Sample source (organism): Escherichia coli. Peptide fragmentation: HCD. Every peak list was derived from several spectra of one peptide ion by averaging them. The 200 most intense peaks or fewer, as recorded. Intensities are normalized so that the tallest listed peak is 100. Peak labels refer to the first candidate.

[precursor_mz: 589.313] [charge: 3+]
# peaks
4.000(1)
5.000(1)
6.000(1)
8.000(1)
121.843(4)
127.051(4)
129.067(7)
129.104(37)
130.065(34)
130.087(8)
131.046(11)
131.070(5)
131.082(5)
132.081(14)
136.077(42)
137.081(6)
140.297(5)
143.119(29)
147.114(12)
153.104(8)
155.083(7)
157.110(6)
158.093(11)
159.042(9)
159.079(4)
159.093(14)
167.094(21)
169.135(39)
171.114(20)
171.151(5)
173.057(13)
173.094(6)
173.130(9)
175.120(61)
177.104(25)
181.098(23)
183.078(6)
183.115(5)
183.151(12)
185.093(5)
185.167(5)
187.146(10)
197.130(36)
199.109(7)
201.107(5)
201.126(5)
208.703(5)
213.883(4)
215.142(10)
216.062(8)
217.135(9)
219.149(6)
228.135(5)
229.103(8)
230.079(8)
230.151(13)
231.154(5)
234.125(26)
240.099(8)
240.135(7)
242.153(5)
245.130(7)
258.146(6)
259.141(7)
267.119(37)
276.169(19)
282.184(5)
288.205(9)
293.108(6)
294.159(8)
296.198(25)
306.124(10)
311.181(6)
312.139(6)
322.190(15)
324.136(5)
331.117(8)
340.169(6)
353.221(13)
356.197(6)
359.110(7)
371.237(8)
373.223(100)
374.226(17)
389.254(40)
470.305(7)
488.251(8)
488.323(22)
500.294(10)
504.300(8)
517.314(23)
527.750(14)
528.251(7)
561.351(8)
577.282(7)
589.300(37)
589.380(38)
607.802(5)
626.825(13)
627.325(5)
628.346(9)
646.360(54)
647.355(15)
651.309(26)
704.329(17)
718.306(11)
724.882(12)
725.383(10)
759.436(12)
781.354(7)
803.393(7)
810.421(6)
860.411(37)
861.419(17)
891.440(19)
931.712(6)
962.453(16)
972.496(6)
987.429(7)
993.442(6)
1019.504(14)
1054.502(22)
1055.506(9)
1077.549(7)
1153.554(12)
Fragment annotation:
175.120 → y1
276.169 → y2
373.223 → y3
488.251 → y4
704.329 → y6
803.393 → y7
860.411 → y8
1054.502 → y9
527.750 → y9++
1153.554 → y10
577.282 → y10++
626.825 → y11++
724.882 → y13++
171.114 → b2
157.110 → y1-H2O
158.093 → y1-NH3
259.141 → y2-NH3
356.197 → y3-NH3
153.104 → b2-H2O
143.119 → a2
296.198 → internal PVV
374.226 → y3 isotope
528.251 → y9++ isotope
627.325 → y11++ isotope
725.383 → y13++ isotope
861.419 → y8 isotope
1055.506 → y9 isotope
Best candidate: LGFPVVVH[+57.0215]GVSEDPTR, 99%
Chemical formula: C79H124N22O24; Bond coverage: 12 of 15; From protein: Uncharacterized protein YbiB (ybiB, P30177); Stretches of unproven order: L1-G2, P4-V5, S11-E12